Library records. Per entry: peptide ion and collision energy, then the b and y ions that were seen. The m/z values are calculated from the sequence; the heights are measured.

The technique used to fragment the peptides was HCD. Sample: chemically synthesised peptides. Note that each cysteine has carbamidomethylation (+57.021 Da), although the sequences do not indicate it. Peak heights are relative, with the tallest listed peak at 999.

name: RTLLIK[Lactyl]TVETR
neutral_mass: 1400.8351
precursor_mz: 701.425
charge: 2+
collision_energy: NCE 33
mz: [175.119,258.156,276.167,371.240,399.266,403.224,405.209,449.790,504.278,597.408,605.325,797.524,805.441,898.572,918.525,997.640,1031.609,1126.683,1144.694,1227.731,1245.741]
intensity: [569,23,999,137,31,99,32,33,23,90,60,79,77,77,89,100,65,628,110,120,228]
assignment: ["y1","b2","y2","b3","b6++","y6++","y3","b7++","y4","b5","y5","b6","y6","b7","y7","b8","y8","b9","y9","b10","y10"]

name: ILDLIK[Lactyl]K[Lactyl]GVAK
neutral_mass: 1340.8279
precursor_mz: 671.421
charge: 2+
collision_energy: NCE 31
mz: [147.113,218.150,227.175,317.218,342.202,374.240,387.740,444.282,455.286,500.824,513.316,558.337,568.370,574.356,614.879,768.487,774.472,887.556,968.603,1000.640,1025.624,1115.667,1124.693,1228.751]
intensity: [301,338,573,68,995,396,6,78,289,49,10,33,31,428,21,14,901,514,14,275,14,999,8,159]
assignment: ["y1","y2","b2","y3","b3","y4","y6++","y7++","b4","y8++","b8++","y9++","b5","y5","y10++","b6","y6","y7","b7","y8","b8","y9","b9","y10"]

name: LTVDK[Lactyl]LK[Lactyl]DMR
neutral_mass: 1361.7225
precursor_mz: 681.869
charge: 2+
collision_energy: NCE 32
mz: [175.119,215.139,306.159,314.207,371.721,421.186,429.234,467.755,525.268,574.803,594.813,621.302,625.326,629.350,734.387,742.435,934.503,1049.530,1148.598,1249.646]
intensity: [349,681,884,320,10,351,179,135,95,66,874,817,51,269,682,72,382,999,659,198]
assignment: ["y1","b2","y2","b3","b6++","y3","b4","y6++","y7++","y8++","b9++","y4","y9++","b5","y5","b6","y6","y7","y8","y9"]